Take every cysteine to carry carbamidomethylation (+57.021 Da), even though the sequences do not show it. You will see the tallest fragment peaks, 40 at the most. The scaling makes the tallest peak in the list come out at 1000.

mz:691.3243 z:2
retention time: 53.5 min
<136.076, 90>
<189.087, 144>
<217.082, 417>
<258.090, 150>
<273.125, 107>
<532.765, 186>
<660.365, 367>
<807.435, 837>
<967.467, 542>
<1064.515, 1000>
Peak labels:
ion	m/z
y6	660.365
y7 +F	807.435
y8 +C	967.467
y9 +P	1064.515
y9^2	532.765
b2 +SE	217.082
a2	189.087
internal PC	258.090
Best match: SETPCFEIATAR, strong, 90%
PTMs: only the fixed ones
Chemical formula: C58H92N16O21S
Share of listed intensity explained: 95%
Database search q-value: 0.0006
Observed mass: 1380.634 Da
Order taken from the database: S1-E2, E7-R12

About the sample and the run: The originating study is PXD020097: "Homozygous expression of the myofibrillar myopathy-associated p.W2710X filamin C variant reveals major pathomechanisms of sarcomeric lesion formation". Organism of origin: Mus musculus. The sample: material: soleus muscle fiber sarcoplasm, laser-microdissected; extract: tryptic digest. Proteolytic enzyme: trypsin. Instrument of acquisition: Q Exactive.